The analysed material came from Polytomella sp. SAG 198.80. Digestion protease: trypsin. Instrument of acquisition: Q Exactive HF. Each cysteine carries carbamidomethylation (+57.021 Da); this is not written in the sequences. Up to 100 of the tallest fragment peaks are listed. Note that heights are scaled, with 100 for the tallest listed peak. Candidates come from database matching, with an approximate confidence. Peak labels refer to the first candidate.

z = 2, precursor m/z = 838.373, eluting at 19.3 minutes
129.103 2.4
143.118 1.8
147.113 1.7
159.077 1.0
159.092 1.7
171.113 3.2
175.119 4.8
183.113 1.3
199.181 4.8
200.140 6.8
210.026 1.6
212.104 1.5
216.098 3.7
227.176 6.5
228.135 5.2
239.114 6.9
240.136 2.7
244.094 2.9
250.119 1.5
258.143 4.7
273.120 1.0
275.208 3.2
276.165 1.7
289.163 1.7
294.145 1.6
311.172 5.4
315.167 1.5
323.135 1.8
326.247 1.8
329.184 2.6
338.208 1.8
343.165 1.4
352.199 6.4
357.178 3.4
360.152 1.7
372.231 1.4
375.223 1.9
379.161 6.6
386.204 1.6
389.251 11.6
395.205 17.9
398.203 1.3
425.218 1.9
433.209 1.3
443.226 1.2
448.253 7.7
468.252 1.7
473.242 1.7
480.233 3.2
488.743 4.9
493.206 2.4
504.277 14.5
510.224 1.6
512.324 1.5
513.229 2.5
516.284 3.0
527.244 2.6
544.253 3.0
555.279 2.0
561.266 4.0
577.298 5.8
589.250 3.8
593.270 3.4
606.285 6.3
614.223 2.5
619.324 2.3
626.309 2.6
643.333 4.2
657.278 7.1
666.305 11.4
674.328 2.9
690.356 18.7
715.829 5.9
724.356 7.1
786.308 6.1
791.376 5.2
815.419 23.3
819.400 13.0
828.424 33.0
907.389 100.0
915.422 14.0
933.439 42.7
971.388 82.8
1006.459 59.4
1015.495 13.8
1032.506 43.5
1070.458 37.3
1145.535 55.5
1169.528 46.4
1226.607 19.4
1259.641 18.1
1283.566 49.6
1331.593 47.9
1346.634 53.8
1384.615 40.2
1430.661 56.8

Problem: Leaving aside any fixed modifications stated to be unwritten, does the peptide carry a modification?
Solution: Yes. The peptide carries the following: oxidation on M10.

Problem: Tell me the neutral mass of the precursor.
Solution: Neutral mass = 2 × (m/z − 1.00728) = 1674.731 Da.

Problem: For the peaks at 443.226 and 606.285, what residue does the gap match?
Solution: The spacing of 163.059 matches tyrosine (Y), whose residue mass is 163.063.

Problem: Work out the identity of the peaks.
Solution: 175.119 is y1; 395.205 is y3; 510.224 is y4; 657.278 is y5; 786.308 is y6; 971.388 is y8; 1070.458 is y9; 228.135 is b2; 329.184 is b3; 443.226 is b4; 606.285 is b5; 493.206 is y4-17; 593.270 is y5-64; 907.389 is y8-64; 1006.459 is y9-64; 1169.528 is y10-64; 1283.566 is y11-64; 1384.615 is y12-64; 311.172 is b3-18; 425.218 is b4-18; 200.140 is a2

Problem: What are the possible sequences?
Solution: NLTNYVGQEM[Oxidation]DGYR, firm

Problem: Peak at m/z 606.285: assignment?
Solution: m/z 606.285, ion b5, the first 5 residues (NLTNY), charge 1+.

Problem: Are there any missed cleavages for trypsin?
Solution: None present.

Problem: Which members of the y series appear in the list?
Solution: y1, y3, y4, y5, y6, y8 and y9.

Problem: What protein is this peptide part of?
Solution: isoleucine--tRNA ligase (PPAR00522_LOCUS6755, A0A7S0YDE2, Polytomella parva), residues 813 to 826; the same sequence is also encoded elsewhere (other genes: 1).